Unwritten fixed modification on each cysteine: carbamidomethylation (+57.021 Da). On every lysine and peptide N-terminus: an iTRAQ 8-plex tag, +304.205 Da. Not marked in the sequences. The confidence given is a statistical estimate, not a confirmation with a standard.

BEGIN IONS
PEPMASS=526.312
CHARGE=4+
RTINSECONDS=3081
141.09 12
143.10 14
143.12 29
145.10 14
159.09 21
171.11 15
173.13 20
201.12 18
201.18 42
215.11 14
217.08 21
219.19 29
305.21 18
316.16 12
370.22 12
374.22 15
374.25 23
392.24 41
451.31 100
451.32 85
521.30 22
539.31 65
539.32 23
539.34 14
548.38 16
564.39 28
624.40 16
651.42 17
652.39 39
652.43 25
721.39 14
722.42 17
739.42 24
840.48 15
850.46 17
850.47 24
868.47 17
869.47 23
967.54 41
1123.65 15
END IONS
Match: SFISEVVGIGSASIK (0.99)
PTMs: only the fixed ones
Elemental formula: C81[13C]14H160N22[15N]2O28
Intensity explained: 42%
Backbone bonds with an ion: 9 of 14
Neutral mass: 2101.219 Da
Fragment annotation:
  451.32 y1
  539.31 b2
  967.54 b6
  392.24 b1
  652.39 b3
  564.39 y2
  739.42 b4
  521.30 b2-18
  305.21 intact tag
  868.47 b5
  651.42 y3
  850.46 b5-18
  624.40 a3

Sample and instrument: Sample origin: Arachis hypogaea. Sample conditions: run type: fraction series; material: shell; extract: high-pH reversed-phase peptide fraction; itraq channels: mixed treatment conditions. The digesting enzyme was trypsin. MS used: TripleTOF 5600.